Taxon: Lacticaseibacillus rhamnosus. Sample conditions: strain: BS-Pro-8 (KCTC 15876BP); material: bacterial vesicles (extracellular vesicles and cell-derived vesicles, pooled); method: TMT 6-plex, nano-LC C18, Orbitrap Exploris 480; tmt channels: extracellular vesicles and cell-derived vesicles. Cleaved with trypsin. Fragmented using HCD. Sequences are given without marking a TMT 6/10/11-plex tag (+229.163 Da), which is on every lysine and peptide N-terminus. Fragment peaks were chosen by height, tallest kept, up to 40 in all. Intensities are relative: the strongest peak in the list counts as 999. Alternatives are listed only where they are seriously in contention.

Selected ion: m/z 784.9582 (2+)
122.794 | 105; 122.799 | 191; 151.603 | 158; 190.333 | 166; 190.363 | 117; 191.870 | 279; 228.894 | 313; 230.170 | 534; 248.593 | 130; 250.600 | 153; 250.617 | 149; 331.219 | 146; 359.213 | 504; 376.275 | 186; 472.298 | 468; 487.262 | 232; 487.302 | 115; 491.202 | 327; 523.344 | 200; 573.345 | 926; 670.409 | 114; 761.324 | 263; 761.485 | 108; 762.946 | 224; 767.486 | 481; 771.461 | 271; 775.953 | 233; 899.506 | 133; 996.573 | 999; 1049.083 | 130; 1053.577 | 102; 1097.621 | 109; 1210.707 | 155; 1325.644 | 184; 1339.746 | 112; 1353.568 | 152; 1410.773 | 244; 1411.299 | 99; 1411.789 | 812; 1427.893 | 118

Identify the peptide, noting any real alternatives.
#1 ELTPQTFFK 99%

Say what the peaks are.
m/z 230.170: cleaved tag
m/z 331.219: a1
m/z 359.213: b1
m/z 376.275: y1
m/z 472.298: b2
m/z 523.344: y2
m/z 573.345: b3
m/z 771.461: y4
m/z 775.953: parent-H2O(2+)
m/z 899.506: b6
m/z 996.573: y6
m/z 1097.621: y7
m/z 1210.707: y8

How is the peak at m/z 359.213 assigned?
m/z 359.213 is b1: the first residue (E), charge 1+.